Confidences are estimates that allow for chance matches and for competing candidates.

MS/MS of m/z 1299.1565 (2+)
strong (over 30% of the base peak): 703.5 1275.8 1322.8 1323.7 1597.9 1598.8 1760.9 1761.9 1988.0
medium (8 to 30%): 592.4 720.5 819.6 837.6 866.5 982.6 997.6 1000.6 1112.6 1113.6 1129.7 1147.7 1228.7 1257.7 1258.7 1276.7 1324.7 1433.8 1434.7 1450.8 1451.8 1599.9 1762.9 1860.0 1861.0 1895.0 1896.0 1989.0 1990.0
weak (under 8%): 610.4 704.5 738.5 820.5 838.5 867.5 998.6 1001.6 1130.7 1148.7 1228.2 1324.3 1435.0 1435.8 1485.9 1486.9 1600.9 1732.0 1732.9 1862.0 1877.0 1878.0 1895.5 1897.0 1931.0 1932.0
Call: AAGPLTVGAVYFQPIDMYPASMGLK
Conf.: almost certain
Close rivals: none close
PTMs: none
Elemental formula: C120H185N27O33S2
Theoretical neutral mass: 2596.3070 Da
Share of listed intensity explained: 87%
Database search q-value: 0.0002
Order not shown by the fragments: G3-V7, P14-I15, P19-K25
Peak labels:
- b7-H2O, 592.4
- b7, 610.4
- y7, 703.5
- y7 M+1, 704.5
- b9-H2O, 720.5
- b9, 738.5
- b10-H2O, 819.6
- b10, 837.6
- b10 M+1, 838.5
- y8, 866.5
- y8 M+1, 867.5
- b11-H2O, 982.6
- y9, 997.6
- y9 M+1, 998.6
- b11, 1000.6
- b11 M+1, 1001.6
- y10, 1112.6
- y10 M+1, 1113.6
- b12-H2O, 1129.7
- b12, 1147.7
- b12 M+1, 1148.7
- y23^2, 1228.2
- b13-H2O, 1257.7
- b13, 1275.8
- b13 M+1, 1276.7
- y12, 1322.8
- y12 M+1, 1323.7
- y13-NH3, 1433.8
- y13-NH3 M+1, 1434.7
- y13, 1450.8
- y13 M+1, 1451.8
- b15, 1485.9
- b15 M+1, 1486.9
- y14, 1597.9
- y14 M+1, 1598.8
- b16, 1600.9
- b17, 1732.0
- b17 M+1, 1732.9
- y15, 1760.9
- y15 M+1, 1761.9
- y16, 1860.0
- y16 M+1, 1861.0
- b18-H2O, 1877.0
- b18, 1895.0
- y17, 1931.0
- y17 M+1, 1932.0
- y18, 1988.0
- y18 M+1, 1989.0

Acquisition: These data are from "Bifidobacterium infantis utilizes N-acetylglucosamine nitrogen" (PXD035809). The study covers Bifidobacterium longum subsp. infantis and Bifidobacterium longum subsp. infantis ATCC 15697 = JCM 1222 = DSM 20088. Mid-exponential cell pellets, PBS-washed, lysed in SDS and sonicated; S-Trap reduction, alkylation and trypsin digestion; ZipTip C18 cleanup; Easy-nLC 1000 nanoLC on Orbitrap Fusion, label-free, PEAKS search with 15N as a variable modification. Recorded for this sample: strain: ATCC 15697 (UMA 272); material: cells; medium: modified MRS with L-cysteine 0.03% only; time: mid-exponential phase. Proteins were digested with trypsin. Analysis was carried out on Orbitrap Fusion. The fragment scans are low resolution (about ±0.5 m/z).